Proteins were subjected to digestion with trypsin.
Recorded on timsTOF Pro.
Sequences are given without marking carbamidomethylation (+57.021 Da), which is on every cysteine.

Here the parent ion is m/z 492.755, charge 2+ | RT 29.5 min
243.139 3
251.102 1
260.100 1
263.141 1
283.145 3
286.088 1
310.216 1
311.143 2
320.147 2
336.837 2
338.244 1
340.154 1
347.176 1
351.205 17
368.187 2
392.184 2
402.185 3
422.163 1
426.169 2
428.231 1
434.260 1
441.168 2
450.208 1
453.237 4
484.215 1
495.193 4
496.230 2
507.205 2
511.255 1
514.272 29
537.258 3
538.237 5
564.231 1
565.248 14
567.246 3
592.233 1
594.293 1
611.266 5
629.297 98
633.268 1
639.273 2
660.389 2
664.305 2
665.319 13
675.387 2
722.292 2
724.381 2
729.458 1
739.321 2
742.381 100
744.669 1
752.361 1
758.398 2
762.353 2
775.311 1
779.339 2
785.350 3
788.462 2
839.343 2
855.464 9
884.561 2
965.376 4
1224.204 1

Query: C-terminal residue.
It is lysine (K).

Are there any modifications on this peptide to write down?
The answer is no.

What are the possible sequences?
ELIDYFGK 99%

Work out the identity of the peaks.
* 243.14 = b2
* 283.15 = internal-YF-CO
* 311.14 = internal-YF
* 351.21 = y3
* 392.18 = internal-IDY
* 426.17 = internal-DYF
* 453.24 = b4-H2O
* 514.27 = y4
* 629.30 = y5
* 742.38 = y6
* 855.46 = y7

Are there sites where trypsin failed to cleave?
Missed sites: 0.

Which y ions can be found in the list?
y3, y4, y5, y6 and y7.

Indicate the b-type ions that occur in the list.
b2.

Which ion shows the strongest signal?
Peak at m/z 742.381, assigned y6: the last 6 residues (IDYFGK), charge 1+.